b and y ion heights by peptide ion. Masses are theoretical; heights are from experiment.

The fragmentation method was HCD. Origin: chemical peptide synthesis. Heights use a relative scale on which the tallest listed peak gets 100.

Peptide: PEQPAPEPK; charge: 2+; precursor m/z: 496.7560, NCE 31
147.113	24	y1
227.103	70	b2
244.166	56	y2
355.161	66	b3
470.261	31	y4
523.251	14	b5
638.351	100	y6
766.409	30	y7
895.452	28	y8

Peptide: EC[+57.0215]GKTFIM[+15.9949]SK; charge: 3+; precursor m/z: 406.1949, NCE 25
147.113	10	y1
234.145	15	y2
247.636	11	y4²⁺
290.081	2	b2
321.170	8	y5²⁺
371.694	5	y6²⁺
381.180	74	y3
435.741	6	y7²⁺
464.252	90	y8²⁺
494.264	100	y4
544.267	25	y9²⁺
641.333	31	y5
742.380	32	y6

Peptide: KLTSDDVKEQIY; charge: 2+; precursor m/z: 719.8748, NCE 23
182.081	3	y1
242.186	9	b2
295.165	8	y2
343.234	5	b3
423.224	3	y3
430.266	2	b4
508.767	2	b9²⁺
545.293	8	b5
552.266	2	y4
572.796	24	b10²⁺
629.338	100	b11²⁺
655.827	1	y11²⁺
660.320	12	b6
680.361	8	y5
759.388	26	b7
779.430	8	y6
887.483	10	b8
894.457	5	y7
1009.484	3	y8
1096.516	7	y9
1144.584	9	b10
1197.563	21	y10
1257.668	1	b11
1310.647	10	y11

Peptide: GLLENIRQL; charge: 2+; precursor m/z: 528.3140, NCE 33
132.102	7	y1
171.113	37	b2
260.160	1	y2
284.197	100	b3
413.239	1	b4
416.262	13	y3
529.346	11	y4
643.389	47	y5
772.431	64	y6
796.468	4	b7
885.515	35	y7

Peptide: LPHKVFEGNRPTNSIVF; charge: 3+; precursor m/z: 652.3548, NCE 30
166.086	91	y1
211.144	6	b2
265.155	53	y2
348.203	13	b3
426.242	1	b7²⁺
476.298	4	b4
575.366	7	b5
589.825	2	b10²⁺
638.352	1	b11²⁺
680.361	1	y6
688.875	1	b12²⁺
722.435	2	b6
740.383	1	y13²⁺
745.897	15	b13²⁺
777.414	1	y7
789.413	100	b14²⁺
845.955	67	b15²⁺
851.477	3	b7
872.960	1	y15²⁺
895.489	23	b16²⁺
1178.643	1	b10